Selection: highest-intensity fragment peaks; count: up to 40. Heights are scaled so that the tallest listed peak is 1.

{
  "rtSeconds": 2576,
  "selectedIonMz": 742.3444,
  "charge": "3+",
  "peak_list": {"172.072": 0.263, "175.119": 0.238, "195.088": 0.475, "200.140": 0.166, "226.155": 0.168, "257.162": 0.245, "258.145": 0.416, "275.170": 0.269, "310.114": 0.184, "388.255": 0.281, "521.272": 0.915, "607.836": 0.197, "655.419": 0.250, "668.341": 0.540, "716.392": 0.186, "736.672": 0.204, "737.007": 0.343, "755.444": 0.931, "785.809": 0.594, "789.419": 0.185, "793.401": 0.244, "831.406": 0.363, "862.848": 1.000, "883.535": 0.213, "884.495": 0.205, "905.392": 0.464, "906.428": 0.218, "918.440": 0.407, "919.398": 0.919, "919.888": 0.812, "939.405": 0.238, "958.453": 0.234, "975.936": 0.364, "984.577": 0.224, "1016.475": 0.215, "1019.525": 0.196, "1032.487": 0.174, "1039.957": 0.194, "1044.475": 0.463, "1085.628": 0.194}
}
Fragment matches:
- y2 +QK, 275.17
- y3 +L, 388.26
- y6 +PGI, 655.42
- y15²⁺, 958.45
- y17²⁺ +GD, 1044.48
- b2 +HG, 195.09
- b3 +D, 310.11
- b12²⁺, 785.81
- b14²⁺ +PG, 862.85
- b15²⁺ +I, 919.40
- b16²⁺ +L, 975.94
- b17²⁺ +Q, 1039.96
- y2-H2O, 257.16
- y2-NH3, 258.15
- prec-NH3³⁺, 736.67
- prec-NH3³⁺ iso1, 737.01
Peptide call: HGDFYNC[Carbamidomethyl]QDRYNPGILQK (confidence 90%)
Mods: carbamidomethylation on C7; Molecular formula: C97H141N29O30S; Monoisotopic mass: 2224.0120 Da; Precursor mass error: -0.3 ppm; Protein match: Putative alpha-L-fucosidase (100121222, A0A7M7LJH5); Protein positions: 285-302; Observed mass: 2224.011 Da; Order taken from the database: F4-N12, P13-G14

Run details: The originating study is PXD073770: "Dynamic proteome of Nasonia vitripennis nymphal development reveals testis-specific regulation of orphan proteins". Taxon: Nasonia vitripennis. The proteins had been digested by trypsin. Measurements were performed with Q Exactive HF as the instrument.